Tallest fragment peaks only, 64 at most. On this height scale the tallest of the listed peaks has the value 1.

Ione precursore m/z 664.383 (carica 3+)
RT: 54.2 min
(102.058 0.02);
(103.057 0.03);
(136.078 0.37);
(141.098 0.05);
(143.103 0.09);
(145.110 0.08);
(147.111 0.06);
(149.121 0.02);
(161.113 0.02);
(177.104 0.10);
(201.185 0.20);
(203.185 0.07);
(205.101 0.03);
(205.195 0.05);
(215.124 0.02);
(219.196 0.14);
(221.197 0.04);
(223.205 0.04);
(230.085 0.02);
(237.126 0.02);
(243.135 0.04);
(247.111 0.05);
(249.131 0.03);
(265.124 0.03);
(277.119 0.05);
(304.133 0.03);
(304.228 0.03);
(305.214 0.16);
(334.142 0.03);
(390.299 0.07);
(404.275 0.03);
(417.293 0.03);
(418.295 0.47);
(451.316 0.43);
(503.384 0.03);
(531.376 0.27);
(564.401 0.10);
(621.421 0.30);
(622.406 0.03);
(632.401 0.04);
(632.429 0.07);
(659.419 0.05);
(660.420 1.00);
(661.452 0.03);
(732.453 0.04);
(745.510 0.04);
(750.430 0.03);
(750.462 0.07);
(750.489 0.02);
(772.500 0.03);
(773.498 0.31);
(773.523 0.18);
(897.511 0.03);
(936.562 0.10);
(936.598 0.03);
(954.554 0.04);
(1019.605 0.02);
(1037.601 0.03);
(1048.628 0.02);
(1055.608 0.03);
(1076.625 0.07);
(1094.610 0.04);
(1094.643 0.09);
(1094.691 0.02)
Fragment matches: {"660.420": "b3", "418.295": "b1", "451.316": "y1", "773.498": "b4", "621.421": "y3", "531.376": "b2", "305.214": "intact tag", "936.562": "b5", "564.401": "y2", "1094.643": "b7", "750.462": "y4", "390.299": "a1", "1076.625": "b7-H2O", "632.429": "a3", "277.119": "int. FE", "954.554": "y6", "243.135": "int. LE", "732.453": "y4-H2O", "745.510": "a4", "503.384": "a2", "1055.608": "y7", "1037.601": "b6", "1019.605": "b6-H2O"}
Putative IDs:
1. (+304.21)-ILEIYTGFEGLK(+304.21) (prob. 0.99)
Modified residues: an iTRAQ 8-plex tag on the N-terminus and an iTRAQ 8-plex tag on K12
Chemical formula: C80[13C]14H151N19[15N]2O25
Matched intensity: 63%
Backbone bonds with an ion: 11 of 11
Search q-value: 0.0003
Observed mass: 1990.127 Da

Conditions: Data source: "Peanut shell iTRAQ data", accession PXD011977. The sample originates from Arachis hypogaea. Conditions of this sample: run type: fraction series; material: shell; extract: high-pH reversed-phase peptide fraction; itraq channels: mixed treatment conditions. Digestion: trypsin. Mass spectrometer: TripleTOF 5600.